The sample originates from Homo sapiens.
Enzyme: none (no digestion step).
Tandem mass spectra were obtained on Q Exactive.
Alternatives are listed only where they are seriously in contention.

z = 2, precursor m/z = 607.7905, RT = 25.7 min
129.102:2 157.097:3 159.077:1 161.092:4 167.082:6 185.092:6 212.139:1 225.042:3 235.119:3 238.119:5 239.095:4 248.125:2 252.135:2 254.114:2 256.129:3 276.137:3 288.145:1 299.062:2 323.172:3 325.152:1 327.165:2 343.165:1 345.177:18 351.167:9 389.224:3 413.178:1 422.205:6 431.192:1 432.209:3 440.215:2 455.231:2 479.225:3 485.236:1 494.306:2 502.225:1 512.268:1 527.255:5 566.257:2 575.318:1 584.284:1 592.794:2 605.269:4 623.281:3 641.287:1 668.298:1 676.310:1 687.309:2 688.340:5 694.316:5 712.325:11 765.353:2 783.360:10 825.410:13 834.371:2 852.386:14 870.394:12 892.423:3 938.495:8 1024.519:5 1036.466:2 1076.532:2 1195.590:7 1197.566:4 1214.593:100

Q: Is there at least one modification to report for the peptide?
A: Negative.

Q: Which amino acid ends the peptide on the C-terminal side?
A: A = alanine.

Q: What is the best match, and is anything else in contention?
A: EPAAAGSGAASPSAA
Assignment confidence: secure

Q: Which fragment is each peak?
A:
y2	161.092
internal ASP-18	238.119
y3	248.125
internal ASP	256.129
y4-18	327.165
y4	345.177
b4-18	351.167
b5-18	422.205
y5	432.209
b5	440.215
b6-18	479.225
y6-18	485.236
b7-18	566.257
b8-18	623.281
b8	641.287
b9-18	694.316
b9	712.325
b10-18	765.353
b10	783.360
b11-18	852.386
b11	870.394
b13-18	1036.466

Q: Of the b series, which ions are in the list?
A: b5, b8, b9, b10 and b11.